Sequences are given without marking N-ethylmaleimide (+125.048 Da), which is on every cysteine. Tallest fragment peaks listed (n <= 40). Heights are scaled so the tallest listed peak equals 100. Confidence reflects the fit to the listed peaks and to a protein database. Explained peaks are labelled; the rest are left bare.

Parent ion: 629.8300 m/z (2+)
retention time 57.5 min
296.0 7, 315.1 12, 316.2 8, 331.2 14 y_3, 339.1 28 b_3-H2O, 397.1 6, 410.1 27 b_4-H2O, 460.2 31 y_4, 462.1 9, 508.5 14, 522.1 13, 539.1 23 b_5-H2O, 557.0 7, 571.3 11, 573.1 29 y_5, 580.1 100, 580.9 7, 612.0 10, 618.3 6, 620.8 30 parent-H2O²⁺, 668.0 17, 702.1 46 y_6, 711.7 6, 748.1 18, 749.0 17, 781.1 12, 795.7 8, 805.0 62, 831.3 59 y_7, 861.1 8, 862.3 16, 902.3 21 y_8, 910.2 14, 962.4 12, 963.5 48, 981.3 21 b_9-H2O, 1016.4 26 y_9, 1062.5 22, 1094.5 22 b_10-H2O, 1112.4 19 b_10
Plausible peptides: {"ELNAEELEALK": "secure"}
Mods: none
Molecular formula: C54H91N13O21
Cleavages seen: 8 of 10
Stretches of unproven order: E1-L2, A9-L10

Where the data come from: The proteins underwent trypsin digestion. MS/MS on Orbitrap Fusion Lumos, fragmentation by CID. Fragment m/z values are accurate only to about 0.5.